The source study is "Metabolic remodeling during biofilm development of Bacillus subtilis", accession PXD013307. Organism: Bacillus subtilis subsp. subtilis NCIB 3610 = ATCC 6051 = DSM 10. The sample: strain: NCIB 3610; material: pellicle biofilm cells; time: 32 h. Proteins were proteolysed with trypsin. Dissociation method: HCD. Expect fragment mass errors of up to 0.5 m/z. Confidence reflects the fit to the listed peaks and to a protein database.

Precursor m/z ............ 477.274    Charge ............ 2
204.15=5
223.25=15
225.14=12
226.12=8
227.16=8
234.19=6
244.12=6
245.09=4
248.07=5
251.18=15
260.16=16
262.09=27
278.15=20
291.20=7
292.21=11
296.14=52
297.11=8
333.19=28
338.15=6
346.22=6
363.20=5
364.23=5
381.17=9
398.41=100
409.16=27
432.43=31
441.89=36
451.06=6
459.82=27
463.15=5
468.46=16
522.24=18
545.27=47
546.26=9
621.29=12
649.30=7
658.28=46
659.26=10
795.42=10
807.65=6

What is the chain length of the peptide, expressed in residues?
9 residues.

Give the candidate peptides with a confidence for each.
ASHILVADK
P(correct): 0.99

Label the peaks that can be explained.
262.09  y2
333.19  y3
545.27  y5
658.28  y6
795.42  y7
398.41  y7^2
441.89  y8^2
296.14  b3
409.16  b4
522.24  b5
621.29  b6
244.12  y2-H2O
278.15  b3-H2O
381.17  a4
468.46  prec-H2O^2
546.26  y5 iso1
659.26  y6 iso1

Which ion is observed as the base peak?
The annotation at m/z 398.41 is y7^2, which stands for the last 7 residues (HILVADK), charge 2+.

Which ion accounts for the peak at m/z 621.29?
The ion b6 gives the peak at m/z 621.29; it corresponds to the first 6 residues (ASHILV), charge 1+.

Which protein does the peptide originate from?
Foldase protein PrsA (prsA, P24327), residues 139 to 147.

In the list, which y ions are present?
y2, y3, y5, y6, y7 and y8.